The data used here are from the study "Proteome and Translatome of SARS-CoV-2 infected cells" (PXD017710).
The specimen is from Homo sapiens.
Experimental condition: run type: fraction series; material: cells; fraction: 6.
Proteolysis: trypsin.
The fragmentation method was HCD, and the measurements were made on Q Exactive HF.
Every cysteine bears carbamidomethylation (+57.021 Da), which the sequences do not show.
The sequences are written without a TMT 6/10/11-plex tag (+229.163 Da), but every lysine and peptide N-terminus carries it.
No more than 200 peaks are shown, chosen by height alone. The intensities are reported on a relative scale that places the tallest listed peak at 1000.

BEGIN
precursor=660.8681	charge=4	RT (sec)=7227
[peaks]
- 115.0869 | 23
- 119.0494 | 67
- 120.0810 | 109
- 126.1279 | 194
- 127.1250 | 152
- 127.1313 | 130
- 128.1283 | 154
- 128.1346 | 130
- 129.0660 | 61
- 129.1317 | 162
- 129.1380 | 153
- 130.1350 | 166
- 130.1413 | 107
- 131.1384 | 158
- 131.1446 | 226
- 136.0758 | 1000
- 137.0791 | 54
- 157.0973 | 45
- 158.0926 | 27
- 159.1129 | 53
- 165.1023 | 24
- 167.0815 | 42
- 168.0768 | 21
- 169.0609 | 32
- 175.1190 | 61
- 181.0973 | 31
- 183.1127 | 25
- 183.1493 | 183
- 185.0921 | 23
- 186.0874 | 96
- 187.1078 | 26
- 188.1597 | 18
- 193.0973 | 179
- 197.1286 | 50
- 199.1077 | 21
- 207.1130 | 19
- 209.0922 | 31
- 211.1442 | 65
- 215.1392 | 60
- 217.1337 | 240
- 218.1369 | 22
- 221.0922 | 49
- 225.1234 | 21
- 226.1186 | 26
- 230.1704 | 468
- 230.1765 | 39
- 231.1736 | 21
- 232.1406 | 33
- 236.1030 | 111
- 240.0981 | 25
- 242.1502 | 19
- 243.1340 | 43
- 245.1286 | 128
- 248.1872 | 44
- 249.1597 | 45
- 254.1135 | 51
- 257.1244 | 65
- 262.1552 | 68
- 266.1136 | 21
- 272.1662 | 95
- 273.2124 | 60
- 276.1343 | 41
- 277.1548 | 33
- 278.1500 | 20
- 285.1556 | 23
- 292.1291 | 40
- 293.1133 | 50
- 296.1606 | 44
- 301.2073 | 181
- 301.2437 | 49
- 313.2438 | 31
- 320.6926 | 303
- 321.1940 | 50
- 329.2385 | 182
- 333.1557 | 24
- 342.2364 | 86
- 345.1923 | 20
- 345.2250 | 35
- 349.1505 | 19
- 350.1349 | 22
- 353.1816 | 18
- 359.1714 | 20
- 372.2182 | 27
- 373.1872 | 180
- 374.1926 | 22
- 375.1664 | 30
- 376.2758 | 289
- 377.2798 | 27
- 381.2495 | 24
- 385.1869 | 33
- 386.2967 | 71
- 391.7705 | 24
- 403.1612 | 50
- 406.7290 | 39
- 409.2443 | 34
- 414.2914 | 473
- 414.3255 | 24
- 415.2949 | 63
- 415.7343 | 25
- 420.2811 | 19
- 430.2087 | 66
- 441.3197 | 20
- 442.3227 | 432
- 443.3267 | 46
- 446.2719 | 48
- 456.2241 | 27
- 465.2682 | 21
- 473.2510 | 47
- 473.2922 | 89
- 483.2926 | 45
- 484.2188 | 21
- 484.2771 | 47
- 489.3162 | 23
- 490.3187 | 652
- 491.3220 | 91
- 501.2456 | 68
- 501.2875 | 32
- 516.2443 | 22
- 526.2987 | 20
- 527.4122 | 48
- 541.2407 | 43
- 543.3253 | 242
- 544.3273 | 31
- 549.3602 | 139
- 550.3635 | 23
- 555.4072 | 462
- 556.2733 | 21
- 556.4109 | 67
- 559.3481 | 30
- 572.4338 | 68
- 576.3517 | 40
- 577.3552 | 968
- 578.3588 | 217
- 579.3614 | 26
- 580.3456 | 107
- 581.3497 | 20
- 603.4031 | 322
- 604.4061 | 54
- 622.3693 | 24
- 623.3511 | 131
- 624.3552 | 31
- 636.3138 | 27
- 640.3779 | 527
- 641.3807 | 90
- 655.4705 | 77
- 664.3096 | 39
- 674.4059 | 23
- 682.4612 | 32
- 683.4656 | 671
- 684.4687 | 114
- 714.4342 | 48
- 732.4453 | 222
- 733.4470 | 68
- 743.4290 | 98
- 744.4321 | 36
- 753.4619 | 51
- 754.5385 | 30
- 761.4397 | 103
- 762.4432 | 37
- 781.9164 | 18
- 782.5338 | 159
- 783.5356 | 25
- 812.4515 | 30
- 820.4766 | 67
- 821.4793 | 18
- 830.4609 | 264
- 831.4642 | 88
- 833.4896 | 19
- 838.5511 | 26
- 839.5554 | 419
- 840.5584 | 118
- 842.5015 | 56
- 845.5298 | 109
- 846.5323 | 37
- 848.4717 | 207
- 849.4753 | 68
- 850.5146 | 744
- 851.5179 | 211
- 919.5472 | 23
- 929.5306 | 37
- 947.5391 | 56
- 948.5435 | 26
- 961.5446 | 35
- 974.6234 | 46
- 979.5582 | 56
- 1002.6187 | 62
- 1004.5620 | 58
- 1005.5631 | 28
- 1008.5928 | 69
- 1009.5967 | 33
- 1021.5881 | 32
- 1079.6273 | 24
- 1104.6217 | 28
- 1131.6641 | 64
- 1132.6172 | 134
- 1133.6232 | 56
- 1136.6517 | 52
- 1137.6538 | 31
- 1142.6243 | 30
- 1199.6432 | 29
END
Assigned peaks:
y1	376.28
y2	490.32
y3	603.40
y4	732.45
y5	845.53
y6	1008.59
y7	1079.63
y8	1136.65
b1	301.21
b2	414.29
b3	577.36
b4	674.41
b5	761.44
b6	848.47
b7	947.54
b8	1004.56
b9	1132.62
y2-NH3	473.29
y4-H2O	714.43
b3-H2O	559.35
b5-H2O	743.43
b6-H2O	830.46
b7-H2O	929.53
a1	273.21
a2	386.30
a3	549.36
a5	733.45
a6	820.48
a7	919.55
a9	1104.62
GA internal	129.07
VG internal	157.10
GQ-CO internal	158.09
SV-CO internal	159.11
PS-H2O internal	167.08
PS internal	185.09
GQ internal	186.09
SV internal	187.11
LE-CO internal	215.14
PF-CO internal	217.13
LE-H2O internal	225.12
QP internal	226.12
LE internal	243.13
PF internal	245.13
LY-CO internal	249.16
QGA internal	257.12
FQ internal	276.13
LY internal	277.15
VGQ internal	285.16
GAY internal	292.13
FQG internal	333.16
QPF internal	373.19
GQPF internal	430.21
QPFQ internal	501.25
PSSVGQ internal	556.27
PFQGAY internal	664.31
F immonium	120.08
Y immonium	136.08
intact tag	230.17
reporter ion	126.13
reporter ion	127.13
reporter ion	127.13
reporter ion	128.13
reporter ion	128.13
reporter ion	129.13
reporter ion	129.14
reporter ion	130.14
reporter ion	130.14
reporter ion	131.14
reporter ion	131.14
Y immonium isotope	137.08
PF-CO internal isotope	218.14
intact tag isotope	231.17
QPF internal isotope	374.19
y1 isotope	377.28
b2 isotope	415.29
y2 isotope	491.32
a3 isotope	550.36
b3 isotope	578.36
b3 2nd isotope	579.36
y3 isotope	604.41
b5-H2O isotope	744.43
b5 isotope	762.44
a6 isotope	821.48
b6-H2O isotope	831.46
y5 isotope	846.53
b6 isotope	849.48
b7 isotope	948.54
b8 isotope	1005.56
y6 isotope	1009.60
b9 isotope	1133.62
y8 isotope	1137.65
Peptide call: ALYPSSVGQPFQGAYLEINK (confidence 0.99)
Mods: only the fixed ones
Chemical formula: C117[13C]8H192N26[15N]2O34
Theoretical neutral mass: 2639.4365 Da
Backbone bonds with an ion: 17 of 19
Protein: Unconventional myosin-Ib (MYO1B, O43795)
Protein's organism: Homo sapiens
Probable co-eluting peptide: VLIQVGYEPLPPTIGR/3 at m/z 661.06, with y1 175.12, y2 232.14, y3 345.23, b2 442.32, y4 446.27, y5 543.33, b3 555.41, y6 640.38, b4 683.47, y7 753.46, b5 782.53, b6 839.56, y8 850.51, y9 979.56, b7 1002.62, b8 1131.66, y10 1142.62, y11 1199.64